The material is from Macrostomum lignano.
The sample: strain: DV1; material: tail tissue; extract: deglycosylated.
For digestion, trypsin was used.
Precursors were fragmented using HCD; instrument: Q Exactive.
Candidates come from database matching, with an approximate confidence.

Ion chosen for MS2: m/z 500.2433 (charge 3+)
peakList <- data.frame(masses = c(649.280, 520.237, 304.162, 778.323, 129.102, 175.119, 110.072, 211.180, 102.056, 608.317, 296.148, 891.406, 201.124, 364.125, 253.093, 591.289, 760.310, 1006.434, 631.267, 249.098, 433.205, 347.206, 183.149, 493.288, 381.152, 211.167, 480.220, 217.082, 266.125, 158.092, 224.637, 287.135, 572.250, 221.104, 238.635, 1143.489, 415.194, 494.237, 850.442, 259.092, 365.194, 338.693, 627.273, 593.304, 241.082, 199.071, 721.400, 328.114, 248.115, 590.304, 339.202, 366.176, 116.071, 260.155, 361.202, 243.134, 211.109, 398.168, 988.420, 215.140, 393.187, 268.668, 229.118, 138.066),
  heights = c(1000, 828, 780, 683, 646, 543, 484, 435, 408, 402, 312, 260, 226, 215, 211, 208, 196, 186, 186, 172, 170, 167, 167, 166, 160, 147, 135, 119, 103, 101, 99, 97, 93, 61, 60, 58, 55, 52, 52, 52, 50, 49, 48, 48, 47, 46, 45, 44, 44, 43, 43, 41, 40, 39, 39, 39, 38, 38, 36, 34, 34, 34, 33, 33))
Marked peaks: 175.119 y_1+ | 304.162 y_2+ | 433.205 y_3+ | 520.237 y_4+ | 649.280 y_5+ | 778.323 y_6+ | 891.406 y_7+ | 1006.434 y_8+ | 1143.489 y_9+ | 572.250 y_9++ | 493.288 b_4+ | 608.317 b_5+ | 721.400 b_6+ | 361.202 b_6++ | 850.442 b_7+ | 158.092 y_1-NH3+ | 287.135 y_2-NH3+ | 415.194 y_3-H2O+ | 631.267 y_5-H2O+ | 760.310 y_6-H2O+ | 381.152 y_6-NH3++ | 988.420 y_8-H2O+ | 627.273 y_10-H2O++ | 339.202 b_3-NH3+ | 238.635 b_4-NH3++ | 590.304 b_5-H2O+ | 591.289 b_5-NH3+ | 296.148 b_5-NH3++ | 494.237 precursor-H2O+++ | 199.071 internal-ES-H2O | 201.124 internal-DL-CO | 215.140 internal-LE-CO | 217.082 internal-ES | 229.118 internal-DL | 241.082 internal-EE-H2O | 243.134 internal-LE | 253.093 internal-HD | 259.092 internal-EE | 266.125 internal-QH | 365.194 internal-VQH | 366.176 internal-HDL | 480.220 internal-VQHD | 102.056 Imm-E | 110.072 Imm-H
Assignment: KVQHDLEESEER (high)
Modifications: none
Error: +1.4 ppm
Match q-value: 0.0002
Measured neutral mass: 1497.708 Da
Stretches of unproven order: K1-Q3